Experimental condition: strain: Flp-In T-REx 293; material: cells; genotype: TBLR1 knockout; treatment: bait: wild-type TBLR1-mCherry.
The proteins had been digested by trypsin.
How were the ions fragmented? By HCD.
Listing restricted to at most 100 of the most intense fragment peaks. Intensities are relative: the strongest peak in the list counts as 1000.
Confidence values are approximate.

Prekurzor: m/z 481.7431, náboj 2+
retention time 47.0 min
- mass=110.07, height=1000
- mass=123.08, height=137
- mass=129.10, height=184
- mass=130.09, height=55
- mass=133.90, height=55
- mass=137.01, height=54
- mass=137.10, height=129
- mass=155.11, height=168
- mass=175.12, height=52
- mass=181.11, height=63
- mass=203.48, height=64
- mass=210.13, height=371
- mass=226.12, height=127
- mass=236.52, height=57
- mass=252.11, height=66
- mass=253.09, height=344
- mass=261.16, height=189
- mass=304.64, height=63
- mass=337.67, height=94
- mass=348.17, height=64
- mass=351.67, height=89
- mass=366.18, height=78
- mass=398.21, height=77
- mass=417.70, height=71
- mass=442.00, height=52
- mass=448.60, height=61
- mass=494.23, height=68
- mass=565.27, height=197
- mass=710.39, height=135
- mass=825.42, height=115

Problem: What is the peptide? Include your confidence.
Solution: HDLQAHNK
Reliability: very strong, 99%

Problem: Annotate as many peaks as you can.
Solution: 110.07 [immonium H]; 129.10 [y1-H2O]; 130.09 [y1-NH3]; 252.11 [int HN]; 253.09 [b2]; 261.16 [y2]; 348.17 [b3-H2O]; 351.67 [b6²⁺]; 366.18 [b3]; 398.21 [y3]; 494.23 [b4]; 565.27 [b5]; 710.39 [y6]; 825.42 [y7]

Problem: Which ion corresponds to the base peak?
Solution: The identity of the m/z 110.07 peak is immonium H: the immonium ion of histidine.